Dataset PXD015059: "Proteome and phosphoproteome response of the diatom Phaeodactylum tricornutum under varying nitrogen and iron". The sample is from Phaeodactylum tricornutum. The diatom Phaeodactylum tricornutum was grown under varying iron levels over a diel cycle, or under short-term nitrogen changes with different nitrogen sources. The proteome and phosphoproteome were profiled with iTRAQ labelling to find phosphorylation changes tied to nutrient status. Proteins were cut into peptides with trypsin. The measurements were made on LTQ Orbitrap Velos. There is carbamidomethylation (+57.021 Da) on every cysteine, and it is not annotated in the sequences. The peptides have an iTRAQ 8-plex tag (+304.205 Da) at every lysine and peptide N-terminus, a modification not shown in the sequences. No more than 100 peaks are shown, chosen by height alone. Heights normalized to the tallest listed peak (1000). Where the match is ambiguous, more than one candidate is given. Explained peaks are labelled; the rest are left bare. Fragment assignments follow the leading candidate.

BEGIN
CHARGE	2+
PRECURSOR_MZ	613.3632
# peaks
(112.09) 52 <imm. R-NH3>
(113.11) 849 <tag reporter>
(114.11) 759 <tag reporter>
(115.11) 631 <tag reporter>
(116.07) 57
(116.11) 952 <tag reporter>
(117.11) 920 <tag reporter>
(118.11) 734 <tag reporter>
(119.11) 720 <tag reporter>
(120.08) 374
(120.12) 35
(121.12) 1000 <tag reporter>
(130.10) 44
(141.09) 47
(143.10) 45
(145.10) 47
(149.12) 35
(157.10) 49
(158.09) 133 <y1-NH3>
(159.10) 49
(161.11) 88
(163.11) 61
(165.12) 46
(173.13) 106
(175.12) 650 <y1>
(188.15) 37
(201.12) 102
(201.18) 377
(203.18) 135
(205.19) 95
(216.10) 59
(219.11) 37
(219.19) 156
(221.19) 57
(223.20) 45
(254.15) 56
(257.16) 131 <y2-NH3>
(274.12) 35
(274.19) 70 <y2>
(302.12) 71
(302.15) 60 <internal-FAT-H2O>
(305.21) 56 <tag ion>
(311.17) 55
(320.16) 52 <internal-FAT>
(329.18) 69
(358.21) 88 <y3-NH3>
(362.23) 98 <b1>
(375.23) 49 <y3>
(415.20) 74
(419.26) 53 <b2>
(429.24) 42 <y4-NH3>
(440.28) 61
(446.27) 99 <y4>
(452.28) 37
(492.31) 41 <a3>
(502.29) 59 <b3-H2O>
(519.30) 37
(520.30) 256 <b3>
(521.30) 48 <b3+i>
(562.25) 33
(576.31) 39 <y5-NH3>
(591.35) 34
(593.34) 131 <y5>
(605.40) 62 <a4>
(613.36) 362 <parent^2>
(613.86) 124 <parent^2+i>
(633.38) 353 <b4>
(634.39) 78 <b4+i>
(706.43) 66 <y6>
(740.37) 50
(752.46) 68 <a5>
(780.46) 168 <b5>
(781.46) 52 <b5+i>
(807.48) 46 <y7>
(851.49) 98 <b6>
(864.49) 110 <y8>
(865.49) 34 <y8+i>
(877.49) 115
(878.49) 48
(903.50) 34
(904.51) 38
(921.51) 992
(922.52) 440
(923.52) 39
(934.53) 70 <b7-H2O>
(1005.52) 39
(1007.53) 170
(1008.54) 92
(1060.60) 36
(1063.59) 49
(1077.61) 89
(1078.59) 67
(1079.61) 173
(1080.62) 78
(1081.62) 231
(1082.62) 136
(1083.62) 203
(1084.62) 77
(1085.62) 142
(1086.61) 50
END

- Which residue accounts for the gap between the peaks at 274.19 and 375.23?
  Observed 101.04, residue mass 101.05, matched to threonine (T).

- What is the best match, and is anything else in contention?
  - GGTLFATVR (99%)

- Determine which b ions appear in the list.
  b1, b2, b3, b4, b5 and b6.

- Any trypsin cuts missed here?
  None were missed.